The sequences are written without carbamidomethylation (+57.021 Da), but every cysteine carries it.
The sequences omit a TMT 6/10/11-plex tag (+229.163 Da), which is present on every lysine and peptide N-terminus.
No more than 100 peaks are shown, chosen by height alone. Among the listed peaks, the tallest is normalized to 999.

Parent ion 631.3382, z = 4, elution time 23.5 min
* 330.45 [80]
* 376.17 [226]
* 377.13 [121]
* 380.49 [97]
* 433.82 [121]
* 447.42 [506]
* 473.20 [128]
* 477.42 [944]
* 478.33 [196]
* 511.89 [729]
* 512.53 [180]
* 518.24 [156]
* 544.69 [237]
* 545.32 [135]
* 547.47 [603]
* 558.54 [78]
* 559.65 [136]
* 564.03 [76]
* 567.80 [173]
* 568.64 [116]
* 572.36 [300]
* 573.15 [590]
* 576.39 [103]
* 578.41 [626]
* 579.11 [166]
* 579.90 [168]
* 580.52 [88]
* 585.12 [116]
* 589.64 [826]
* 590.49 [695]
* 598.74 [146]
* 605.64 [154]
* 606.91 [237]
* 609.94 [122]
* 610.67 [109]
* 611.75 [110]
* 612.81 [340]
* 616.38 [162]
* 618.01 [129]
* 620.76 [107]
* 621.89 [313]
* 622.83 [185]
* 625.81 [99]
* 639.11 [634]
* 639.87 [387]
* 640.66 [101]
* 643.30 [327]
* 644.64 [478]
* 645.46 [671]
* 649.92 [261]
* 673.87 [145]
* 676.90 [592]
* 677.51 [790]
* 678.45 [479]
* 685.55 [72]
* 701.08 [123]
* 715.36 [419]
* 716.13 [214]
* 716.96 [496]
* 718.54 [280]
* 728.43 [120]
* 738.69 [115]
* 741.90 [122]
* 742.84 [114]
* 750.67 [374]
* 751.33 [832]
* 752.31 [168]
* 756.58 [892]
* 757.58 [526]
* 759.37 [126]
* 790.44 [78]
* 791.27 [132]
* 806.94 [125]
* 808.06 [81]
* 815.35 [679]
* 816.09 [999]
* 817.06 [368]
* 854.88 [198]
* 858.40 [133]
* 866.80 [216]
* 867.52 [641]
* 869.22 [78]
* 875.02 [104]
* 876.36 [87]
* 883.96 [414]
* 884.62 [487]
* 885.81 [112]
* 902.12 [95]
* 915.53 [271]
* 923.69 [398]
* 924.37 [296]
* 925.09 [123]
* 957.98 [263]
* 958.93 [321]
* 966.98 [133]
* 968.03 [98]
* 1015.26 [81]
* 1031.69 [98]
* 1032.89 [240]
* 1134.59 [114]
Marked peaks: 376.17 y1+, 447.42 b6++, 473.20 b2+, 477.42 y2+, 478.33 y2+ iso1, 511.89 b7++, 547.47 b8++, 572.36 b3+, 612.81 b9++, 643.30 b4+, 649.92 y9++, 677.51 y4+, 715.36 y10++, 751.33 y11++, 756.58 b5+, 757.58 b5+ iso1, 790.44 y5+, 815.35 y12++, 883.96 y13++, 923.69 b14++, 966.98 b15++ or y15-H2O++
Rank 1: DQVAIHEAMEQQTISITK plus a sodium ion in place of a proton (+21.982 Da), site not determined
Estimated confidence: 0.90
Other candidates: none
Organism: Homo sapiens

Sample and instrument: The sample analysed here came from Homo sapiens. Sample details: material: cell line lysate. Proteins were digested with trypsin. The spectra come from Orbitrap Fusion, and fragmentation was by CID. Low-resolution MS/MS; allow 0.5 m/z on fragment masses.